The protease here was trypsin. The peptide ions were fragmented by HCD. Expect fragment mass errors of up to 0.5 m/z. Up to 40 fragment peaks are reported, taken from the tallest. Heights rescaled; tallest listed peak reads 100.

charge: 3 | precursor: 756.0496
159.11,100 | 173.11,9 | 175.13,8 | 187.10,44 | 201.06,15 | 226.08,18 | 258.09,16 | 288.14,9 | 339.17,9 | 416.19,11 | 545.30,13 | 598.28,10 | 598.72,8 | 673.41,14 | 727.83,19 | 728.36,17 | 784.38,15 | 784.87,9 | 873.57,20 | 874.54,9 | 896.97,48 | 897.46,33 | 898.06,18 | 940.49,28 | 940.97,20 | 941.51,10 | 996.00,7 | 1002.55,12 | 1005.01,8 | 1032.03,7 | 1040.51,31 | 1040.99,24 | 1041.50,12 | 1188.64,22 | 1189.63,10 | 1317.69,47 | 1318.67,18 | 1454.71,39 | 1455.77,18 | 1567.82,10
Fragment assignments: 175.13 is y1, 288.14 is y2, 416.19 is y3, 545.30 is y4, 673.41 is y5, 873.57 is y7, 1002.55 is y8, 1188.64 is y9, 1317.69 is y10, 1454.71 is y11, 727.83 is y11 2+, 1567.82 is y12, 784.87 is y12 2+, 896.97 is y14 2+, 598.28 is y14 3+, 940.49 is y15 2+, 1005.01 is y16 2+, 1040.51 is y17 2+, 187.10 is b2, 258.09 is b3, 996.00 is y16-H2O 2+, 159.11 is a2, 874.54 is y7 13C, 1189.63 is y9 13C, 1318.67 is y10 13C, 1455.77 is y11 13C
Peptide matches:
1. SVAESPQLHEE[+57.0215]ESLKEQLR (prob. 55%)
2. SVAESPQLHEEE[+57.0215]SLKEQLR (prob. 10%)
3. SVAESPQLHE[+57.0215]EESLKEQLR (prob. 5%)
Positional isomers that this scan does not fully resolve.